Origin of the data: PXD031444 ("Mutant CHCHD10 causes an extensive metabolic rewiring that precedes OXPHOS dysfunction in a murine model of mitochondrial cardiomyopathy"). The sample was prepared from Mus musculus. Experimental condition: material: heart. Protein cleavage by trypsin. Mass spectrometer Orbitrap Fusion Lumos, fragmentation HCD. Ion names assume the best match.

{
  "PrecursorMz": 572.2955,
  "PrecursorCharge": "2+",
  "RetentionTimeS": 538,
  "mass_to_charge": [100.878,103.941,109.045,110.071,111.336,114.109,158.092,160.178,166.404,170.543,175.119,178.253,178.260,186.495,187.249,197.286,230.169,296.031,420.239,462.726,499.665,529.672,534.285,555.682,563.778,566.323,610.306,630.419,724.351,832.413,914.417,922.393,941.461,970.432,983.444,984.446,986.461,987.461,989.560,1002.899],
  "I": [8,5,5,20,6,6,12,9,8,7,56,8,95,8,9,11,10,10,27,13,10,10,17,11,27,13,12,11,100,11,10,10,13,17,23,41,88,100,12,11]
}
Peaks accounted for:
mz,ion
175.119,y1
610.306,y5
724.351,y6
420.239,b1
534.285,b2
832.413,b5
158.092,y1-NH3
563.778,precursor-NH3²⁺
110.071,imm. H
Suggested sequence: (tmtpro)-DNPNSHR (strong, 85%)
PTMs: a TMTpro tag on the N-terminus
Formula: C40[13C]7H75N15[15N]2O16
Monoisotopic mass: 1142.5753 Da
Cleavages seen: 4 of 6
Protein match: Laminin subunit beta-2 (Lamb2, Q61292)
Taxon: Mus musculus
Neutral mass: 1142.576 Da
Order not shown by the fragments: P3-S5